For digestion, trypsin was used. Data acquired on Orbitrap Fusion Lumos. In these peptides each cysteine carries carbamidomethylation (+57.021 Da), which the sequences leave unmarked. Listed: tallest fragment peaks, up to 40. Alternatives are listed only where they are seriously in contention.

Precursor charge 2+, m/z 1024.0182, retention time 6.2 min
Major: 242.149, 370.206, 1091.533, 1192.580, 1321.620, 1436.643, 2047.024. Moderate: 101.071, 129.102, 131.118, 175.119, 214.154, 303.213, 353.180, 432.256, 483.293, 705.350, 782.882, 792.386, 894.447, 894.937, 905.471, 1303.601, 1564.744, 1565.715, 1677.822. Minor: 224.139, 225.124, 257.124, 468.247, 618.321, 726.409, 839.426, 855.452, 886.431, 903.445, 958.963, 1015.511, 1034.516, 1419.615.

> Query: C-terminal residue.
The residue is arginine (R).

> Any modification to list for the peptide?
No, none.

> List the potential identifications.
LQQLKDETGELSSADEKR 99%

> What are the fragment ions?
y1 at 175.119, y2 at 303.213, y3 at 432.256, y5 at 618.321, y6 at 705.350, y7 at 792.386, y8 at 905.471, y9 at 1034.516, y10 at 1091.533, y11 at 1192.580, y12 at 1321.620, y13 at 1436.643, y14 at 1564.744, y14(2+) at 782.882, y15 at 1677.822, y15(2+) at 839.426, y16(2+) at 903.445, b2 at 242.149, b3 at 370.206, b4 at 483.293, b6 at 726.409, b7 at 855.452, y12-H2O at 1303.601, y13-NH3 at 1419.615, y16-H2O(2+) at 894.447, y16-NH3(2+) at 894.937, y17-NH3(2+) at 958.963, b2-H2O at 224.139, b2-NH3 at 225.124, b3-NH3 at 353.180, a2 at 214.154, parent-NH3(2+) at 1015.511, parent at 2047.024, internal QQ at 257.124, immonium Q at 101.071